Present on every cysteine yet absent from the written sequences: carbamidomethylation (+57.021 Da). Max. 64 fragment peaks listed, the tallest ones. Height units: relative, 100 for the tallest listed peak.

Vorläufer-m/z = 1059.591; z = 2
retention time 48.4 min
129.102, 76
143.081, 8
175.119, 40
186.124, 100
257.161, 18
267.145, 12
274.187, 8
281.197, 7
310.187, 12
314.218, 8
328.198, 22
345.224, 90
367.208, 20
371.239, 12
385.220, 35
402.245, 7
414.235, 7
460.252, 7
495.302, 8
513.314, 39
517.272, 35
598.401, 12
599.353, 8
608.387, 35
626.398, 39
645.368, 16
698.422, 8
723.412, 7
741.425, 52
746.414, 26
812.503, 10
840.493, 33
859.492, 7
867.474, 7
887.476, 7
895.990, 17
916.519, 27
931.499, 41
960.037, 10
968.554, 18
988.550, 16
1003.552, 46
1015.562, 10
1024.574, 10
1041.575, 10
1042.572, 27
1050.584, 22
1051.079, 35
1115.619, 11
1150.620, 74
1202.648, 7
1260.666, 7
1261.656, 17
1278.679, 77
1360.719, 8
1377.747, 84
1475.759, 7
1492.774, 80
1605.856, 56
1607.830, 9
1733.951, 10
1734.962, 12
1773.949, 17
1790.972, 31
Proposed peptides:
1. AAGKGKLDVQFSGLTKGDAVR - 99%
PTMs: none
Molecular formula: C92H156N28O29
Theoretical neutral mass: 2117.1593 Da
Matched intensity: 87%
Protein match: Filamin-A (FLNA, P21333)
Taxon: Homo sapiens
Ions assigned:
* 175.119 = y1
* 274.187 = y2
* 345.224 = y3
* 460.252 = y4
* 517.272 = y5
* 645.368 = y6
* 746.414 = y7
* 859.492 = y8
* 916.519 = y9
* 1003.552 = y10
* 1150.620 = y11
* 1278.679 = y12
* 1377.747 = y13
* 1492.774 = y14
* 1605.856 = y15
* 1733.951 = y16
* 867.474 = y16 2+
* 1790.972 = y17
* 895.990 = y17 2+
* 960.037 = y18 2+
* 988.550 = y19 2+
* 143.081 = b2
* 328.198 = b4
* 385.220 = b5
* 513.314 = b6
* 626.398 = b7
* 741.425 = b8
* 840.493 = b9
* 968.554 = b10
* 1115.619 = b11
* 1202.648 = b12
* 1773.949 = b18
* 887.476 = b18 2+
* 257.161 = y2-NH3
* 1260.666 = y12-H2O
* 1261.656 = y12-NH3
* 1360.719 = y13-NH3
* 1475.759 = y14-NH3
* 1015.562 = y20-NH3 2+
* 310.187 = b4-H2O
* 367.208 = b5-H2O
* 495.302 = b6-H2O
* 608.387 = b7-H2O
* 723.412 = b8-H2O
* 598.401 = a7
* 812.503 = a9
* 1050.584 = p-H2O 2+
* 1051.079 = p-NH3 2+
* 186.124 = GK internal
* 314.218 = KGK internal
* 371.239 = GKGK internal
* 414.235 = GKLD internal
* 1734.962 = y16 M+1

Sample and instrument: Source organism: Homo sapiens. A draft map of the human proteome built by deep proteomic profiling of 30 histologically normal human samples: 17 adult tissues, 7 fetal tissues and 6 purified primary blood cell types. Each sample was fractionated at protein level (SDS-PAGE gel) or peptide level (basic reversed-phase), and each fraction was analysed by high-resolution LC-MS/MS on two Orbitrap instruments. The proteins had been digested by trypsin. Fragmentation was carried out by HCD.